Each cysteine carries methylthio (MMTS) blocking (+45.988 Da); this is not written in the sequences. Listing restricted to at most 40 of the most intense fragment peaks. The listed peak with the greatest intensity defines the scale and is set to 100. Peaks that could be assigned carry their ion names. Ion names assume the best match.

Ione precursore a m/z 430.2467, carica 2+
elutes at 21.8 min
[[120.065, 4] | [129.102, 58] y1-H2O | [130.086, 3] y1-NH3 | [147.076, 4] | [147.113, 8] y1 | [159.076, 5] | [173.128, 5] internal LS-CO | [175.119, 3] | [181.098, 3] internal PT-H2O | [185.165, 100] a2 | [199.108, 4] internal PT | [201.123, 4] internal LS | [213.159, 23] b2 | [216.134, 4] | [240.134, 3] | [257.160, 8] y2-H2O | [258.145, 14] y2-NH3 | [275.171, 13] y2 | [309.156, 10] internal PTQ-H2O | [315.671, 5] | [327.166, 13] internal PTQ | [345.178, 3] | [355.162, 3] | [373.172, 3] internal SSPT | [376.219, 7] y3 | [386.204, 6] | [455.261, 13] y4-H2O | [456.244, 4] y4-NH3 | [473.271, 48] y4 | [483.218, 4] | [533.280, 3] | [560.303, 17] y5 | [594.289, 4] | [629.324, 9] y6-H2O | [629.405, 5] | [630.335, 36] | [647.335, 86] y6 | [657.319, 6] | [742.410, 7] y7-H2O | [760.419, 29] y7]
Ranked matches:
1. VLSSPTQK: 0.99
PTMs: none | Formula: C37H66N10O13 | Calculated monoisotopic mass: 858.4811 Da | Bonds covered: 7 of 7 | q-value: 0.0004 | Source protein: PsbP C-terminal domain-containing protein (AXG93_698s1060, A0A176VFK9) | Residues: 160-167 | Precursor neutral mass: 858.479 Da

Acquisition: organism=Marchantia polymorpha. Proteolytic enzyme: trypsin. The peptide ions were fragmented by HCD; the mass spectrometer was Orbitrap Exploris 480.